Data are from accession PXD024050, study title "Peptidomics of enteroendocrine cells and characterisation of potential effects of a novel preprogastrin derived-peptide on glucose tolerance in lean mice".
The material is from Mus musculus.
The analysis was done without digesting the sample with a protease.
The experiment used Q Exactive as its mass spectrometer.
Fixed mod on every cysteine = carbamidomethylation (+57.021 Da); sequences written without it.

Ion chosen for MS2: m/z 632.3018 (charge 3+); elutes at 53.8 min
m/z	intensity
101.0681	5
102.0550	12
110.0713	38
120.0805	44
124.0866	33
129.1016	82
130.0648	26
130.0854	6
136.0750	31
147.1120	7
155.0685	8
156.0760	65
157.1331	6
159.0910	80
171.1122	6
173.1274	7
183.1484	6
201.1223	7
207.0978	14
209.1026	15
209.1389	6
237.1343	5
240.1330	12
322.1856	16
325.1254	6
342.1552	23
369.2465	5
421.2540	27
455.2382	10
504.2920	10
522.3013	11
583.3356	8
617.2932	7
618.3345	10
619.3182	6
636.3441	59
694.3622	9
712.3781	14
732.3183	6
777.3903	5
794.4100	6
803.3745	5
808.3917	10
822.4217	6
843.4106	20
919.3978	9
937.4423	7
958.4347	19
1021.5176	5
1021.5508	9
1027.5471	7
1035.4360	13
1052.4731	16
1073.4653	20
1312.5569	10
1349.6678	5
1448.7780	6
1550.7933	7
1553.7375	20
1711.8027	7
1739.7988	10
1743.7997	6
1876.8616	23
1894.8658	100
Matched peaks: {"imm. E": 102.0550, "imm. H": 110.0713, "y1": 156.0760, "imm. W": 159.0910, "int(GI)": 171.1122, "y2": 342.1552, "b4": 421.2540, "y3": 455.2382, "b5-H2O": 504.2920, "b5": 522.3013, "y4": 583.3356, "b6-H2O": 618.3345, "b6-NH3": 619.3182, "b6": 636.3441, "y5-H2O": 694.3622, "y5": 712.3781, "b7": 822.4217, "y6": 843.4106, "b8": 937.4423, "y7": 958.4347, "b9": 1052.4731, "y8": 1073.4653, "b11": 1312.5569, "b13": 1553.7375, "b14": 1739.7988}
Putative peptide: HGIITNWDDMEKIWH
Confidence: 0.99
Precursor error: +0.2 ppm
Explained intensity: 47%
Precursor neutral mass: 1893.884 Da